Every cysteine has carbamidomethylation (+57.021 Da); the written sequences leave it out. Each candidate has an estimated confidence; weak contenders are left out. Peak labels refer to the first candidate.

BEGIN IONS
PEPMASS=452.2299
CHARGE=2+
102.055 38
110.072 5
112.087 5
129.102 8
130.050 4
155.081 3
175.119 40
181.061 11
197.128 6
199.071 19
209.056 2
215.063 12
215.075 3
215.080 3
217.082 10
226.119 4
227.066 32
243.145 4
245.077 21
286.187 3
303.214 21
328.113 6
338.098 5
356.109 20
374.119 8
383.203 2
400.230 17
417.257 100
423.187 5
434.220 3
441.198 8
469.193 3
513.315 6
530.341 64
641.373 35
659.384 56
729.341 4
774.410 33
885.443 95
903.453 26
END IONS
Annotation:
- 175.119: y1 +R
- 417.257: y3 +KN
- 530.341: y4 +L
- 659.384: y5 +E
- 774.410: y6 +D
- 245.077: b2 +ED
- 374.119: b3 +E
- 729.341: b6 +LKN
- 400.230: y3-NH3
- 513.315: y4-NH3
- 641.373: y5-H2O
- 227.066: b2-H2O
- 356.109: b3-H2O
- 469.193: b4-H2O
- 102.055: a1
- 217.082: a2
- 903.453: precursor
- 243.145: int(KN)
- 112.087: R-NH3 immonium
Top hit: EDELKNR
Probability correct: 60%
Runners-up: EDELNKR (prob. 35%)

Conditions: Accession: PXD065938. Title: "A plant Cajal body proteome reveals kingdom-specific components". Organism of origin: Nicotiana benthamiana. Conditions of this sample: material: leaf; extract: streptavidin-enriched biotinylated proteins; treatment: biotin labelling; method: Q Exactive HF, top7; pooled peak list. The peptides result from digestion with trypsin. Where isotope peaks gave a fragment's charge, it was converted to its singly charged m/z.